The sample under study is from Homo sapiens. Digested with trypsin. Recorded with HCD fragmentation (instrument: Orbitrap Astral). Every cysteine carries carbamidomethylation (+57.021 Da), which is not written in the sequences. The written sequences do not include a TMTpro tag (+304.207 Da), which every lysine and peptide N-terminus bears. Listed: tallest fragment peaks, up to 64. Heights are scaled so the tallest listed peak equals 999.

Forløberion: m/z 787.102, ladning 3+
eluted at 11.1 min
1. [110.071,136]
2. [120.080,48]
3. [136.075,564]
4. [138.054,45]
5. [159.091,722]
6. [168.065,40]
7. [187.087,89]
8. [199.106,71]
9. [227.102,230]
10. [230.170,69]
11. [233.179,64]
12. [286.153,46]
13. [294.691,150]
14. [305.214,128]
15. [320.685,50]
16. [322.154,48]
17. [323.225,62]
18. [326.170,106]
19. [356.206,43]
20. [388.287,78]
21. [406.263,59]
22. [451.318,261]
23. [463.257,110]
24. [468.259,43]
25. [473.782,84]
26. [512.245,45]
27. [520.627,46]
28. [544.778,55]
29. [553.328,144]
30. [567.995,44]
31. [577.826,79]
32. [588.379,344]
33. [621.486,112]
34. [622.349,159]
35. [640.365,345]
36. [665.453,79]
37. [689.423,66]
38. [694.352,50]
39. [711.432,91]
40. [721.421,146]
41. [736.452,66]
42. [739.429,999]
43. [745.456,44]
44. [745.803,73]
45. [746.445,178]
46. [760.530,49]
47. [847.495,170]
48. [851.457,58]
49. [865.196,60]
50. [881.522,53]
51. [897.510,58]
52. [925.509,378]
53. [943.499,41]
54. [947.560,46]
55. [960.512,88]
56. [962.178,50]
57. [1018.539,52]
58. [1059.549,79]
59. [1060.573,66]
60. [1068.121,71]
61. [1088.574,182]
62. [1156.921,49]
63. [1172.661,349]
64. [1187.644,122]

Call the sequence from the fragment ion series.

Precursor m/z = 787.102, charge = 3+, neutral mass = 2358.284 Da.

y fragments, read from the C-terminus, starting with one water and one proton (19.018):
y1 451.318: +432.300 = K(+304.21)
y2 588.379: +137.061 = H
y3 689.423: +101.044 = T
y4 746.445: +57.022 = G
y5 847.495: +101.050 = T
y? 1172.661: +325.166 = an unread stretch
Gap between the last y ion and the whole peptide (MH+): 1186.63 = an unread stretch

For the b series, read from the N-terminus and start from a proton (1.007):
b1 406.263: +405.256 = T with the terminal +304.21
b2 553.328: +147.065 = F
b3 640.365: +87.037 = S
b4 739.429: +99.064 = V
b5 925.509: +186.080 = W
b6 1088.574: +163.065 = Y
b7 1187.644: +99.070 = V

So far the sequence reads TFSVWYV(325.166 Da)TGTHK, with masses in place of the unread parts.

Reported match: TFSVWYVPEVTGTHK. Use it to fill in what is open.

PEV weighs 325.164, for the gap of 325.166.
Peptide mass: 2358.287 Da (calculated).

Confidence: very high, 99%
Fragment annotation: 110.071: imm H | 120.080: imm F | 136.075: imm Y | 159.091: imm W | 199.106: internal-PE-CO | 227.102: internal-PE | 286.153: internal-VW | 294.691: y2^2 | 305.214: intact tag | 326.170: internal-VPE | 406.263: b1 | 451.318: y1 | 473.782: y6^2 | 553.328: b2 | 577.826: y8-H2O^2 | 588.379: y2 | 622.349: b3-H2O | 640.365: b3 | 689.423: y3 | 711.432: a4 | 721.421: b4-H2O | 739.429: b4 | 746.445: y4 | 847.495: y5 | 851.457: y12-H2O^2 | 897.510: a5 | 925.509: b5 | 1060.573: a6 | 1088.574: b6 | 1172.661: y8 | 1187.644: b7